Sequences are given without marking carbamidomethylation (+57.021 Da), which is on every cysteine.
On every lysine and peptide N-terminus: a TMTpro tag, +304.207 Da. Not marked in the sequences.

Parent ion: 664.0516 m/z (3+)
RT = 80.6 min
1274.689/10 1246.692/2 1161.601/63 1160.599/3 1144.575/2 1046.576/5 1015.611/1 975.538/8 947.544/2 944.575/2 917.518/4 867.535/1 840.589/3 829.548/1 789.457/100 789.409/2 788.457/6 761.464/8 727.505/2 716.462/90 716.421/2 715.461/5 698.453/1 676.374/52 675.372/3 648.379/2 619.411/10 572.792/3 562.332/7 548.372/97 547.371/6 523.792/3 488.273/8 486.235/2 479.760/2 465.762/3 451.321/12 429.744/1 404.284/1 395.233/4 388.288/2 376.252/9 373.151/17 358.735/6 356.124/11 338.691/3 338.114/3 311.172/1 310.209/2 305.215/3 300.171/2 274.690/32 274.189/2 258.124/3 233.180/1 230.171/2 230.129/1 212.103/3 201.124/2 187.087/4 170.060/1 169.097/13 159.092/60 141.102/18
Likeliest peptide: AWNIWADIPAPK
Chance of being right: 0.99
PTMs: only the fixed ones
Protein: Alpha-aminoadipic semialdehyde dehydrogenase (Aldh7a1, Q9DBF1)
Location: 98-109
Protein's organism: Mus musculus
Neutral mass: 1989.133 Da
Stretches of unproven order: none
Matched peaks: internal PA-CO at 141.102 | immonium W at 159.092 | internal PA at 169.097 | internal WA-CO at 230.129 | internal WA at 258.124 | y_2^2+ at 274.690 | internal IW at 300.171 | cleaved tag at 305.215 | y_3^2+ at 310.209 | y_4^2+ at 358.735 | internal WAD at 373.151 | b_1 at 376.252 | y_1 at 451.321 | internal IWAD at 486.235 | y_2 at 548.372 | b_2 at 562.332 | y_3 at 619.411 | a_3 at 648.379 | b_3 at 676.374 | y_4-H2O at 698.453 | y_4 at 716.462 | a_4 at 761.464 | b_4 at 789.457 | y_5 at 829.548 | y_6 at 944.575 | a_5 at 947.544 | b_5 at 975.538 | y_7 at 1015.611 | b_6 at 1046.576 | b_7-NH3 at 1144.575 | b_7 at 1161.601 | a_8 at 1246.692 | b_8 at 1274.689

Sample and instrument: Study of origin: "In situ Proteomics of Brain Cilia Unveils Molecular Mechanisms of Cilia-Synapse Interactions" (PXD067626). Taxonomy: Mus musculus. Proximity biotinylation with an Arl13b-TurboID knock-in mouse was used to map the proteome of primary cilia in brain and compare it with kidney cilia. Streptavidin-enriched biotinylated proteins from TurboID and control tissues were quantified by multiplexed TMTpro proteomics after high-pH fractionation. Protein digestion was performed with trypsin. How were the ions fragmented? By HCD.